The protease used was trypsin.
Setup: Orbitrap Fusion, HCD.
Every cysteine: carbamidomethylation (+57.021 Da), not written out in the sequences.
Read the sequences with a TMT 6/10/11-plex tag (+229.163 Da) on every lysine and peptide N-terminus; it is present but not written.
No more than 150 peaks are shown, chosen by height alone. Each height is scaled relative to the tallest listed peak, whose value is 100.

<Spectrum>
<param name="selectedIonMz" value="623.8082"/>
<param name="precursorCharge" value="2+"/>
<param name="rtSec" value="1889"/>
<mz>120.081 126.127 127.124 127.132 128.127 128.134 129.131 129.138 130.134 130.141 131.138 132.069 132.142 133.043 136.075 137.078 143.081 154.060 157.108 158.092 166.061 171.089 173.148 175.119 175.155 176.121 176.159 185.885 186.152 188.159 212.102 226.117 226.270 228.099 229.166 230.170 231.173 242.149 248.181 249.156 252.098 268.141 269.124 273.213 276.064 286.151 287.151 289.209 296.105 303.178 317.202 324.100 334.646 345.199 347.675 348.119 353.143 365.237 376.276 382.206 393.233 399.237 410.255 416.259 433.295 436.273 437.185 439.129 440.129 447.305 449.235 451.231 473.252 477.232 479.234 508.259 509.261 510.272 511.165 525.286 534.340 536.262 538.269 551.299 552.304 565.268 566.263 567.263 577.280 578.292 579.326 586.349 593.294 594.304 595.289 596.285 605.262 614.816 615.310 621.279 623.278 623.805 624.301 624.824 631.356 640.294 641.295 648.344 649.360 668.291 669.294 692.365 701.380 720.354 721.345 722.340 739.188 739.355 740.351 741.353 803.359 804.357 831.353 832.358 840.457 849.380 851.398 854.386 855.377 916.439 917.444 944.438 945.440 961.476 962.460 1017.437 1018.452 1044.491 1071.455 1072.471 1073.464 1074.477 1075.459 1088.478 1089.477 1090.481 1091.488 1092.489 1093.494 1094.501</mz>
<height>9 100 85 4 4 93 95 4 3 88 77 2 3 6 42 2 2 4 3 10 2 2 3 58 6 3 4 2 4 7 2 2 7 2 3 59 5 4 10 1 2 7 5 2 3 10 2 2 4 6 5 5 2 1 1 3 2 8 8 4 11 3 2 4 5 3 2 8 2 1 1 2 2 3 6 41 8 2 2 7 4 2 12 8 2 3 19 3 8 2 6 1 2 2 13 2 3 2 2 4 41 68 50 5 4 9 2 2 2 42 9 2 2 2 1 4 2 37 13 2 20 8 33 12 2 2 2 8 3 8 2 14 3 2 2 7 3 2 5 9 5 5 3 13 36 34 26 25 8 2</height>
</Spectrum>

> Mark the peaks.
126.127 (reporter), 127.124 (reporter), 127.132 (reporter), 128.127 (reporter), 128.134 (reporter), 129.131 (reporter), 129.138 (reporter), 130.134 (reporter), 130.141 (reporter), 131.138 (reporter), 132.142 (reporter M+1), 133.043 (Imm-C(cam)), 136.075 (Imm-Y), 137.078 (Imm-Y M+1), 157.108 (y1-H2O), 158.092 (y1-NH3), 175.119 (y1), 176.121 (y1 M+1), 230.170 (tag ion), 231.173 (tag ion M+1), 242.149 (int LQ), 276.064 (int DC), 286.151 (y2-NH3), 296.105 (int CY-CO), 303.178 (y2), 324.100 (int CY), 365.237 (a1), 393.233 (b1), 399.237 (y3-NH3), 416.259 (y3), 437.185 (int CYL), 439.129 (int DCY), 440.129 (int DCY M+1), 508.259 (b2), 509.261 (b2 M+1), 579.326 (y4), 623.805 (parent^2), 624.301 (parent^2 M+1), 640.294 (a3), 641.295 (a3 M+1), 668.291 (b3), 669.294 (b3 M+1), 739.355 (y5), 803.359 (a4), 804.357 (a4 M+1), 831.353 (b4), 832.358 (b4 M+1), 854.386 (y6), 916.439 (a5), 917.444 (a5 M+1), 944.438 (b5), 945.440 (b5 M+1)

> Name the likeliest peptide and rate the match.
YDCYLQR
Confidence in the match: 99%
Alternative assignments: none in contention

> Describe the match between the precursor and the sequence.
Error +0.3 ppm vs. calculated m/z 623.8080.

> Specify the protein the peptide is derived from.
F-box only protein 5 (FBXO5, Q9UKT4), residues 387 to 393.

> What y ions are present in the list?
y1, y2, y3, y4, y5 and y6.

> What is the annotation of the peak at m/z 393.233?
The ion b1 gives the peak at m/z 393.233; it corresponds to the first residue (Y), charge 1+.